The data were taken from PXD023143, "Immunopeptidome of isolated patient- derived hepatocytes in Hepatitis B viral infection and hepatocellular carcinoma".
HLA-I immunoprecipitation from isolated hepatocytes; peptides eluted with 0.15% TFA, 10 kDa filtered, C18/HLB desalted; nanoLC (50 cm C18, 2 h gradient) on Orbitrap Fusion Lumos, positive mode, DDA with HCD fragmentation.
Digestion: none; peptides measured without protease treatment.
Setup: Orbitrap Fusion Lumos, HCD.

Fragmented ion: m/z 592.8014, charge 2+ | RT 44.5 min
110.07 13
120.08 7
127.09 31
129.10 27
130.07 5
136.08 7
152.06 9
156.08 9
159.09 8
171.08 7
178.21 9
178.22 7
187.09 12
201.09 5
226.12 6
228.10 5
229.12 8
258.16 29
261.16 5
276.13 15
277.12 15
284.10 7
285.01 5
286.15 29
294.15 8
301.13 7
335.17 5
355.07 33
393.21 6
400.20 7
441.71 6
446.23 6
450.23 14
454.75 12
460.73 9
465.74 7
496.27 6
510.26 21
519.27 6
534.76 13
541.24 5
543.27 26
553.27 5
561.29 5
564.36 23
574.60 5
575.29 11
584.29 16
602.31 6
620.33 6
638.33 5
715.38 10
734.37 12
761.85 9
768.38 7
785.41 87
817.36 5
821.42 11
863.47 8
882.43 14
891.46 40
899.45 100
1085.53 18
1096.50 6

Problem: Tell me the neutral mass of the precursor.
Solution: 1183.588 Da, from (m/z − 1.00728) × 2.

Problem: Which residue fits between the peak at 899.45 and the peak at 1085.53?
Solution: The difference is 186.08, which corresponds to tryptophan (W), residue mass 186.08.

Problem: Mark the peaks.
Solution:
110.07 → imm. H
120.08 → imm. F
159.09 → imm. W
258.16 → a2
276.13 → y2-H2O
277.12 → y2-NH3
286.15 → b2
294.15 → y2
301.13 → int(WN)
393.21 → y6++
400.20 → b3
441.71 → y7-NH3++
446.23 → b7++
450.23 → y7++
510.26 → b8++
534.76 → y8-NH3++
543.27 → y8++
584.29 → precursor-NH3++
620.33 → int(PRTHQ)
768.38 → y6-NH3
785.41 → y6
863.47 → a7
882.43 → y7-NH3
891.46 → b7
899.45 → y7
1085.53 → y8

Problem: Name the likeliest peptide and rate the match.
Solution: VWNPRTHQF, firm, 98%

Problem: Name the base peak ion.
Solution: It is y7 at m/z 899.45: the last 7 residues (NPRTHQF), charge 1+.

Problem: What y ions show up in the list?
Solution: y2, y6, y7 and y8.

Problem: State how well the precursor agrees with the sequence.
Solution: Against the calculated m/z of 592.8016, the error is -0.4 ppm.

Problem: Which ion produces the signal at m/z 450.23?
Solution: The ion y7++ accounts for m/z 450.23: the last 7 residues (NPRTHQF), charge 2+.